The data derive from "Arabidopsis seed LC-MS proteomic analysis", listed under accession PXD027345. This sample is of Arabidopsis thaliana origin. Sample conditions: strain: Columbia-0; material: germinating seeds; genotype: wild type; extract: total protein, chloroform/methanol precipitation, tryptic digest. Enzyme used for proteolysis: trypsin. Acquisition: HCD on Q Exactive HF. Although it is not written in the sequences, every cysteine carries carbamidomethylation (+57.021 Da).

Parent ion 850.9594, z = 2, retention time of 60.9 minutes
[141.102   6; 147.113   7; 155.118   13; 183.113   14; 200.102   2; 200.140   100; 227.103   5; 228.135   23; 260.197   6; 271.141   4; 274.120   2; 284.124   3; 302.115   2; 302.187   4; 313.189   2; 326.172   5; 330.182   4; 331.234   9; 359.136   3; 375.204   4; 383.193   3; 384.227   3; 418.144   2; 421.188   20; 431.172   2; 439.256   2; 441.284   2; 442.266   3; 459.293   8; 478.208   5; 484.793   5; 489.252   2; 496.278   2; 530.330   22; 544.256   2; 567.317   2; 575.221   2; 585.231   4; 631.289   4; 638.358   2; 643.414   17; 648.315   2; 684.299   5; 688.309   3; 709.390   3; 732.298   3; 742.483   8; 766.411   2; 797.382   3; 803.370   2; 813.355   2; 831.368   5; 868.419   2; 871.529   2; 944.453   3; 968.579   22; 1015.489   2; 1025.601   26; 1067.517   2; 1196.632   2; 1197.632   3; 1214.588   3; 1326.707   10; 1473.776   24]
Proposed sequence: NIFN(-nh3)GFGPEVIAQALK [65%]; else other [35%]
Interpreted peaks:
200.140	a2
1025.601	y10
1473.776	y14
228.135	b2
530.330	y5
968.579	y9
643.414	y6
1326.707	y13
331.234	y3
459.293	y4
742.483	y7
147.113	y1
260.197	y2
326.172	int PEV
484.793	y9 2+
227.103	int PE
271.141	int AQA
375.204	b3
284.124	int GPE
442.266	y4-NH3
384.227	int IAQA
383.193	int GPEV
359.136	int N(-nh3)GFG
439.256	int PEVI
200.102	int AQ
313.189	int IAQ
871.529	y8
813.355	b8-NH3
441.284	y4-H2O
302.115	int FN(-nh3)G